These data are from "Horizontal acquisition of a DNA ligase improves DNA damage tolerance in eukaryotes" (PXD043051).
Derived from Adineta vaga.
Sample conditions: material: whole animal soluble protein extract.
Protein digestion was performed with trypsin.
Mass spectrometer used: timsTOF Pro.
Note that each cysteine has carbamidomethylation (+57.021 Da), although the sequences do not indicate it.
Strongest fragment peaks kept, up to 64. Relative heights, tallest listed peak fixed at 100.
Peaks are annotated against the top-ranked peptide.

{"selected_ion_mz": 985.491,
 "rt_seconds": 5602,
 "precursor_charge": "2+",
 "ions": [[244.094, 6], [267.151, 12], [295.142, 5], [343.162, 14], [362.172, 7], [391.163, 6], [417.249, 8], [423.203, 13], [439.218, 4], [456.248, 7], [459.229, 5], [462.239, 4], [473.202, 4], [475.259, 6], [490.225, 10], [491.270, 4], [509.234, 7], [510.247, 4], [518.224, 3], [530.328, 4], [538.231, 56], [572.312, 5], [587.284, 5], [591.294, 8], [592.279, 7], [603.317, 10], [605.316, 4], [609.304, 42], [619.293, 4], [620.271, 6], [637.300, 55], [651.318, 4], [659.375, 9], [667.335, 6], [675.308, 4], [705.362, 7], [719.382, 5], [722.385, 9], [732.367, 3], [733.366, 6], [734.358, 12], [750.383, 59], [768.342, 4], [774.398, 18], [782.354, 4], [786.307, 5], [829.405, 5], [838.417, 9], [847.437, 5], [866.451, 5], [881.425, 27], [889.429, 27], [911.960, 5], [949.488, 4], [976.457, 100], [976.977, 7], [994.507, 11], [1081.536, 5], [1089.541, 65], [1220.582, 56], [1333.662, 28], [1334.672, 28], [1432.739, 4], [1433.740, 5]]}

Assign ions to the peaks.
417.249 = y_3; 530.328 = y_4; 659.375 = y_5; 774.398 = y_6; 889.429 = y_7; 976.457 = y_8; 1089.541 = y_9; 1220.582 = y_10; 1333.662 = y_11; 667.335 = y_11^2; 1432.739 = y_12; 838.417 = y_14^2; 911.960 = y_15^2; 295.142 = b_2; 423.203 = b_3; 538.231 = b_4; 637.300 = b_5; 750.383 = b_6; 881.425 = b_7; 994.507 = b_8; 1081.536 = b_9; 829.405 = y_14-18^2; 619.293 = b_5-18; 620.271 = b_5-17; 732.367 = b_6-18; 733.366 = b_6-17; 267.151 = a_2; 609.304 = a_5; 722.385 = a_6; 976.977 = prec-17^2; 244.094 = int QD; 343.162 = int QDV; 391.163 = int FQD; 456.248 = int QDVL; 459.229 = int DVLM; 1334.672 = y_11 13C; 1433.740 = y_12 13C

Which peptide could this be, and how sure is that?
FFQDVLMLSDDELELR, probability 0.98

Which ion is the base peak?
The ion y_8 gives the peak at m/z 976.457; it corresponds to the last 8 residues (SDDELELR), charge 1+.

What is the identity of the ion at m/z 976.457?
Ion: y_8. m/z: 976.457. Corresponds to the last 8 residues (SDDELELR), charge 1+.

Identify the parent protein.
Purine nucleoside phosphorylase (EDS130_LOCUS13182, A0A814EJI6, Adineta ricciae), residues 233 to 248; it is shared, with other genes numbering 8.